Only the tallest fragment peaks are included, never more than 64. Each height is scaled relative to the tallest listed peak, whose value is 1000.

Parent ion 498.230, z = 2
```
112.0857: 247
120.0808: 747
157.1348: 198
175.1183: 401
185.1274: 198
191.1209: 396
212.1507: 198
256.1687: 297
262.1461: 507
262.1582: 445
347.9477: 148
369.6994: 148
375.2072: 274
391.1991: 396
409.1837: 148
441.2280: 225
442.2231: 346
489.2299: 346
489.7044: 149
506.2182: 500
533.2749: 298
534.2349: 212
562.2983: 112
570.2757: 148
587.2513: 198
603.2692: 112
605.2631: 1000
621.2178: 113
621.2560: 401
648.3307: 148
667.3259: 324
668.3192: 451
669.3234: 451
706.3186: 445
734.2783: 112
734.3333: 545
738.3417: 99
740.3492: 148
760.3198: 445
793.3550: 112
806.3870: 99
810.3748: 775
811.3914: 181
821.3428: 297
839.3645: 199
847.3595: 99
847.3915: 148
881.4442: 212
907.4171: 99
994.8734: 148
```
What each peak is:
| m/z | ion |
|---|---|
| 175.1183 | y1 |
| 262.1461 | y2 |
| 391.1991 | y3 |
| 506.2182 | y4 |
| 621.2560 | y5 |
| 375.2072 | b3 |
| 605.2631 | b5 |
| 821.3428 | b7 |
| 760.3198 | y6-NH3 |
| 587.2513 | b5-H2O |
| 191.1209 | a2 |
| 489.2299 | precursor-H2O++ |
| 112.0857 | immonium R-NH3 |
| 120.0808 | immonium F |
ID: AFRDDESR (firm, 99%)
Monoisotopic mass: 994.4468 Da

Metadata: Recorded for this sample: organism: Mycobacterium bovis BCG; medium: Sauton medium; extract: SDS-PAGE gel band, in-gel trypsin digest. Digestion enzyme: trypsin. Analysis was carried out on TripleTOF 5600.